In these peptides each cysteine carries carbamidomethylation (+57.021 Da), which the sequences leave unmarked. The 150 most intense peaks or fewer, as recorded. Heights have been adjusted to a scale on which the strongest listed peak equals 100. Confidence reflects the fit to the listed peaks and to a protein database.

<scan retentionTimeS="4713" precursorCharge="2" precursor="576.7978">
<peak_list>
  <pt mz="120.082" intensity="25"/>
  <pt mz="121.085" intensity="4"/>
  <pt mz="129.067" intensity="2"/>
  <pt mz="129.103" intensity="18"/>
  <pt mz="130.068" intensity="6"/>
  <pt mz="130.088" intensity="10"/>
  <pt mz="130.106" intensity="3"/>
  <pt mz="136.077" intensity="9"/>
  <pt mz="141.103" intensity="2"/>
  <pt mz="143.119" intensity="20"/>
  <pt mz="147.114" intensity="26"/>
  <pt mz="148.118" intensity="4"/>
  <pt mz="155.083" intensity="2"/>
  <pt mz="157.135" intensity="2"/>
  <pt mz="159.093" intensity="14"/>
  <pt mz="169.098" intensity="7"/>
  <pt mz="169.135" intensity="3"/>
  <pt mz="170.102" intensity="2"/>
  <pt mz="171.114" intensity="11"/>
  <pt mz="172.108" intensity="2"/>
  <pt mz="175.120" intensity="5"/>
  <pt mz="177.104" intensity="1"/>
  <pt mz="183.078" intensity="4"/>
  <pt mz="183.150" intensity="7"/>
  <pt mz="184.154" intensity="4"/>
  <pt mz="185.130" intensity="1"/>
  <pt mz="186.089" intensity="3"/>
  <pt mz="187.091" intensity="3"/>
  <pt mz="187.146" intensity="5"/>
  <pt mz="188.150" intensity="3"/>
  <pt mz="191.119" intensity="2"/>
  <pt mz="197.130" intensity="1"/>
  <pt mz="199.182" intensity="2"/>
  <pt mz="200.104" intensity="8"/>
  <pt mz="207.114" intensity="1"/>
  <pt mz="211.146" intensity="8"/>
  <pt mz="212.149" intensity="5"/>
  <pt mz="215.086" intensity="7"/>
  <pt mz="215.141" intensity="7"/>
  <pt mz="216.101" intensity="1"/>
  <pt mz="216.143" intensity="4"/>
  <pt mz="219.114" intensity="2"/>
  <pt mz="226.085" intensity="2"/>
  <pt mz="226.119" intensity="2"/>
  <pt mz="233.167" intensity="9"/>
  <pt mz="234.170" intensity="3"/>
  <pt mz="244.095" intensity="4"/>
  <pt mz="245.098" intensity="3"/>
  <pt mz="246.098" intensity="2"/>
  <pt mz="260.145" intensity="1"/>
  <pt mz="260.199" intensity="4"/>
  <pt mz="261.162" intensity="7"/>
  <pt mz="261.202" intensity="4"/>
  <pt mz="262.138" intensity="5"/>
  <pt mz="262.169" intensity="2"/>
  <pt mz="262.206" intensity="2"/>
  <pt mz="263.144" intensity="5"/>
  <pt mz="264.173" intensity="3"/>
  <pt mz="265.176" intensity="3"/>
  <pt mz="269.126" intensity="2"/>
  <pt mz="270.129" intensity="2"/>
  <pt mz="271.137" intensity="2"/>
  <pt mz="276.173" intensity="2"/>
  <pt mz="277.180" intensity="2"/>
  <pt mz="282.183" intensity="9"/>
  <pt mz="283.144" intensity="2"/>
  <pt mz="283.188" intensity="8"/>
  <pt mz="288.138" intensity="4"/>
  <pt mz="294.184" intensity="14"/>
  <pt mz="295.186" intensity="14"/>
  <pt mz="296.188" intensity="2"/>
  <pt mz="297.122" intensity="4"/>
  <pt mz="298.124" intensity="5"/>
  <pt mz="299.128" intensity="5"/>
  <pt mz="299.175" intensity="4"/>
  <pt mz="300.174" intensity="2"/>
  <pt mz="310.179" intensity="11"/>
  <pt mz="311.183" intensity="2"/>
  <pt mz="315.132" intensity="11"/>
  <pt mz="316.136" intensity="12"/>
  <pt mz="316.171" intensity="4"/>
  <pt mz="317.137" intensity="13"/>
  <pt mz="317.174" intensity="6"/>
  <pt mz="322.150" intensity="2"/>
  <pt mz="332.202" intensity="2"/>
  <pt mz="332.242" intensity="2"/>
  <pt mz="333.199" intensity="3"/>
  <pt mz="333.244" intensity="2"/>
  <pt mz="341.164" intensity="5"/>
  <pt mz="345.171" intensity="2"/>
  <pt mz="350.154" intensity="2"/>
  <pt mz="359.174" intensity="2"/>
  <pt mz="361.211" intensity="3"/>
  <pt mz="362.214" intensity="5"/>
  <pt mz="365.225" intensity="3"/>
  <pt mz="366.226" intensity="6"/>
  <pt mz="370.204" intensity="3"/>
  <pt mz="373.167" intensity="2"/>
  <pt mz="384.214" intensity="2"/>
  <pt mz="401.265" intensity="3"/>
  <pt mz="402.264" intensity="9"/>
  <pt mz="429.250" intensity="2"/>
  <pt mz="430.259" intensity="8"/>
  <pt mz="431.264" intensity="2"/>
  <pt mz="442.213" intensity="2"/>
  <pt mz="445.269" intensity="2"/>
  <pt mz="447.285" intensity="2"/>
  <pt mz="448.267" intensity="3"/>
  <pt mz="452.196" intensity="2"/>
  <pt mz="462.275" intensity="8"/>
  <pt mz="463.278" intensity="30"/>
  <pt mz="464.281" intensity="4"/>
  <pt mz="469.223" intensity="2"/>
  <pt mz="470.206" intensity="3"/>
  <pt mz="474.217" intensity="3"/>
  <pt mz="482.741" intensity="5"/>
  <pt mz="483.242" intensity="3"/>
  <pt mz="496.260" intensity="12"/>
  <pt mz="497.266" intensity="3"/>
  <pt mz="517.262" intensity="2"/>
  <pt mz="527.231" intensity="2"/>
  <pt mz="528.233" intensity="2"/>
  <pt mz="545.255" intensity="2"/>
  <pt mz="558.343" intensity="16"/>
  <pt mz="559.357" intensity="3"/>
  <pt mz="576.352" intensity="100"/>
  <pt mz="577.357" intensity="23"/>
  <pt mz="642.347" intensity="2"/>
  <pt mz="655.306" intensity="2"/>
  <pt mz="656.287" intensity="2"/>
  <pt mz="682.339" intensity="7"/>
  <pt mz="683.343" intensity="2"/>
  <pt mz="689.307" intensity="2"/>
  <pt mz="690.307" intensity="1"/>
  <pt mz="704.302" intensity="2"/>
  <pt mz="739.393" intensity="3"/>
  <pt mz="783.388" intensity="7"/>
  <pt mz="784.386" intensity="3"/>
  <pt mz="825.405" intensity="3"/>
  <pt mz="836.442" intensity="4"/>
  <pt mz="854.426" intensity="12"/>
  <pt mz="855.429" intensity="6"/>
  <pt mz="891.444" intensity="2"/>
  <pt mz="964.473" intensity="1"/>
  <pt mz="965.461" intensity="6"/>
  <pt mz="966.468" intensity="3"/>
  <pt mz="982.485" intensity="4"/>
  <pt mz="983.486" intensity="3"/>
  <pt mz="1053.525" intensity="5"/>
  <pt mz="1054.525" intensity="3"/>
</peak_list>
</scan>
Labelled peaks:
129.103: y1-H2O
130.088: y1-NH3
130.106: y1-H2O 13C
136.077: immonium Y
143.119: a2
147.114: y1
148.118: y1 13C
159.093: immonium W
171.114: b2
299.175: b3
310.179: y2
311.183: y2 13C
341.164: internal ATW-H2O
359.174: internal ATW
474.217: internal TWW
482.741: y7-H2O^2+
483.242: y7-H2O^2+ 13C
496.260: y3
497.266: y3 13C
545.255: internal ATWW
682.339: y4
683.343: y4 13C
783.388: y5
784.386: y5 13C
825.405: b7-H2O
854.426: y6
855.429: y6 13C
964.473: y7-H2O
965.461: y7-NH3
966.468: y7-NH3 13C
982.485: y7
983.486: y7 13C
1053.525: y8
1054.525: y8 13C
Ranked matches:
1. VAQATWWYK: 0.99
Mods: none | Calculated monoisotopic mass: 1151.5764 Da | Precursor error: +4.0 ppm | Matched intensity: 27% | Bond coverage: 8 of 8 | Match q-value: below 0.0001 | From protein: Sulfatase-modifying factor enzyme-like domain-containing protein (A0A8R1WKC9) | Position in protein: 149-157 | Organism: Bombyx mori

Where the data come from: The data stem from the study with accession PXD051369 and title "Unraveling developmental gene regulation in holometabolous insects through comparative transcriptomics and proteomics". The specimen is from Bombyx mori. Recorded for this sample: material: whole animal; time: egg, freshly laid (white); stage: egg. The protease here was trypsin. Spectra were recorded on Orbitrap Exploris 480 using HCD fragmentation.